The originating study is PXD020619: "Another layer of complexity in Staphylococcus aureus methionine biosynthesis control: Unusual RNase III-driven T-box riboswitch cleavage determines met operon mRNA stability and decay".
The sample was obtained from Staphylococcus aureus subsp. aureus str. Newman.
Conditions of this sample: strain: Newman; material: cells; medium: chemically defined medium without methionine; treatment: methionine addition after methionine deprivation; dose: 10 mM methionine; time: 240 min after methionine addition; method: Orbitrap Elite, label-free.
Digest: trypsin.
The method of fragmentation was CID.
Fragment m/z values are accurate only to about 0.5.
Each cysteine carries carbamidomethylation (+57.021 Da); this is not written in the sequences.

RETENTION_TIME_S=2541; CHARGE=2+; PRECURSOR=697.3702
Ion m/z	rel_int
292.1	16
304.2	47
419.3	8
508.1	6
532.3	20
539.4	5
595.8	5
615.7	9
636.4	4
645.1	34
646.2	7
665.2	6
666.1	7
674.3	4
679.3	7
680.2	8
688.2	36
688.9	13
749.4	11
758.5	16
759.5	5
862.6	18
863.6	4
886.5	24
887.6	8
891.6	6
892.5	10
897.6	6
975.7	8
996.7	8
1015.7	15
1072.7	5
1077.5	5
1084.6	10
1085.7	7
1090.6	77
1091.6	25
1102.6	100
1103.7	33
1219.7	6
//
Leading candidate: YKSEQLILDER [confident, 99%]
PTMs: none; Chemical formula: C61H100N16O21; Calculated mass: 1392.7249 Da; Mass error: +0.7 ppm; Backbone bonds with an ion: 10 of 10; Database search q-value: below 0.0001; Protein match: Small heat shock protein Hsp20 (NWMN_2287, A0A0H3KET3); Protein positions: 82-92; Precursor neutral mass: 1392.726 Da; Order taken from the database: none
Ion assignments:
mz,ion
1102.6,y9+
1090.6,b9+
304.2,y2+
688.2,p-H2O++
1103.7,y9+ isotope
1091.6,b9+ isotope
886.5,y7+
532.3,y4+
862.6,b7+
758.5,y6+
292.1,b2+
1015.7,y8+
749.4,b6+
1084.6,y9-H2O+
615.7,y10++
975.7,b8+
419.3,y3+
887.6,y7+ isotope
1085.7,y9-H2O+ isotope
1219.7,b10+
1072.7,b9-H2O+
759.5,y6+ isotope
636.4,b5+
863.6,b7+ isotope